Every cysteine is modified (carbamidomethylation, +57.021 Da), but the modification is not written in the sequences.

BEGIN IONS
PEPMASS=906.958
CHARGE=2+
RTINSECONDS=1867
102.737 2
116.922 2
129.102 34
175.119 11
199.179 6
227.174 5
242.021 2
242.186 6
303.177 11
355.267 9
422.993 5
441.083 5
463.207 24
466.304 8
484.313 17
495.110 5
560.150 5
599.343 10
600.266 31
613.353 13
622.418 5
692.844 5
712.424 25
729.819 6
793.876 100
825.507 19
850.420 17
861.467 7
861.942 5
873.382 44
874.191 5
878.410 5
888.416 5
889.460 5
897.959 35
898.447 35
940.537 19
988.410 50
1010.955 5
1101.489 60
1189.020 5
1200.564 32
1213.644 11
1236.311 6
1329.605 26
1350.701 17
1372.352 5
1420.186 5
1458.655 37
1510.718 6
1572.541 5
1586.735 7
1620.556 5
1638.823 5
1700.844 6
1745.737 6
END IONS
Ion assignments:
793.876	y12++
1101.489	y8
988.410	y7
873.382	y6
1458.655	y11
897.959	precursor-H2O++
898.447	precursor-NH3++
1200.564	y9
600.266	y4
1329.605	y10
712.424	b6
463.207	y3
825.507	b7
940.537	b8
1350.701	b11
484.313	b4
850.420	y13++
613.353	b5
1213.644	b10
303.177	y2
175.119	y1
355.267	b3
466.304	b4-H2O
1586.735	y12
199.179	a2
1510.718	b12
729.819	y11++
242.186	LK internal
227.174	b2
1638.823	b13
Best candidate: LLKEEVLDCLHCQR (very strong, 99%)
Modified residues: only the fixed ones
Elemental formula: C76H129N23O24S2
Monoisotopic mass: 1811.9022 Da
Intensity explained: 81%
Cleavages seen: 12 of 13
Residues whose order the peaks leave open: C9-L10

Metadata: Experimental condition: run type: standard. The peptide ions were fragmented by HCD. Source: synthetic peptides.